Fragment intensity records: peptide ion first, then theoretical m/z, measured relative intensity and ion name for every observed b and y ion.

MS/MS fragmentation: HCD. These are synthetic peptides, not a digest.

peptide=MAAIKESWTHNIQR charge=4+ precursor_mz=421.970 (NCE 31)
175.119 27 y1
203.085 15 b2
274.122 12 b3
303.178 21 y2
334.185 37 y5(2+)
384.709 19 y6(2+)
416.262 29 y3
433.558 24 y10(3+)
471.253 19 y11(3+)
477.749 13 y7(2+)
494.932 25 y12(3+)
518.611 63 y13(3+)
521.265 35 y8(2+)
530.305 82 y4
578.284 3 b10(2+)
585.786 55 y9(2+)
644.344 2 b6
649.834 100 y10(2+)
667.363 48 y5
706.376 19 y11(2+)
731.376 2 b7
741.894 3 y12(2+)
768.411 29 y6
954.490 6 y7
1041.522 12 y8
1170.565 7 y9

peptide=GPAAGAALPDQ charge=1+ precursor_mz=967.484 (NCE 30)
147.076 10 y1
155.081 4 b2
226.119 16 b3
262.103 14 y2
297.156 36 b4
354.177 15 b5
359.156 97 y3
425.214 34 b6
472.240 38 y4
496.251 100 b7
609.336 73 b8

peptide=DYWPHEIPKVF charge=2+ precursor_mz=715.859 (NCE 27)
166.086 27 y1
265.155 41 y2
279.098 23 b2
350.148 3 b5(2+)
393.250 6 y3
435.248 26 y7(2+)
465.177 26 b3
471.211 2 b7(2+)
483.774 92 y8(2+)
490.302 65 y4
519.738 3 b8(2+)
562.230 4 b4
576.814 35 y9(2+)
583.785 15 b9(2+)
603.386 12 y5
633.319 99 b10(2+)
658.345 16 y10(2+)
699.289 7 b5
732.429 13 y6
828.331 29 b6
869.488 11 y7
941.415 100 b7
966.541 100 y8
1038.468 8 b8
1152.620 7 y9
1166.563 22 b9

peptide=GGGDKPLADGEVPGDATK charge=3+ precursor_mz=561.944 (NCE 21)
294.653 32 y6(2+)
344.187 8 y7(2+)
406.201 3 b9(2+)
415.194 2 b5
434.712 4 b10(2+)
491.246 3 y5
499.233 28 b11(2+)
548.767 15 b12(2+)
588.299 100 y6
625.330 4 b7
687.367 11 y7
696.367 7 b8
785.391 2 y16(2+)
811.394 6 b9
816.410 2 y8
868.416 4 b10
873.431 2 y9
997.458 34 b11
1096.527 8 b12

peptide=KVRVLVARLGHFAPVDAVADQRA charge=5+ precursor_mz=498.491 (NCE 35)
245.124 1 y4(2+)
246.156 3 y2
280.643 9 y5(2+)
330.177 3 y6(2+)
374.215 99 y3
410.603 12 b11(3+)
459.626 23 b12(3+)
483.305 56 b13(3+)
489.242 53 y4
515.656 6 b14(3+)
546.872 2 b10(2+)
548.679 6 b15(3+)
560.279 96 y5
587.021 97 b16(3+)
610.700 8 b17(3+)
615.401 49 b11(2+)
659.347 9 y6
688.935 15 b12(2+)
724.454 100 b13(2+)
730.384 2 y7
822.515 2 b15(2+)
845.411 2 y8
880.028 25 b16(2+)
915.547 8 b17(2+)

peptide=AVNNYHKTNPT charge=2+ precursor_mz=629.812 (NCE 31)
171.113 16 b2
217.118 100 y2
285.156 7 b3
521.757 11 b9(2+)
544.760 35 y9(2+)
560.304 19 y5
562.262 10 b5
570.283 8 b10(2+)
594.294 12 y10(2+)
697.363 25 y6
860.426 14 y7
1042.506 19 b9
1088.512 13 y9

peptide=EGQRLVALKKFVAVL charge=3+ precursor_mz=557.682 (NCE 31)
132.102 77 y1
231.170 33 y2
292.661 4 b5(2+)
302.207 3 y3
342.195 7 b6(2+)
377.714 5 b7(2+)
471.231 4 b4
494.831 3 y9(2+)
562.351 5 b10(2+)
584.315 13 b5
635.885 13 b11(2+)
676.439 9 y6
683.383 14 b6
685.419 31 b12(2+)
720.938 100 b13(2+)
754.421 19 b7
770.472 86 b14(2+)
771.498 28 y14(2+)
804.534 5 y7
867.505 18 b8
995.600 8 b9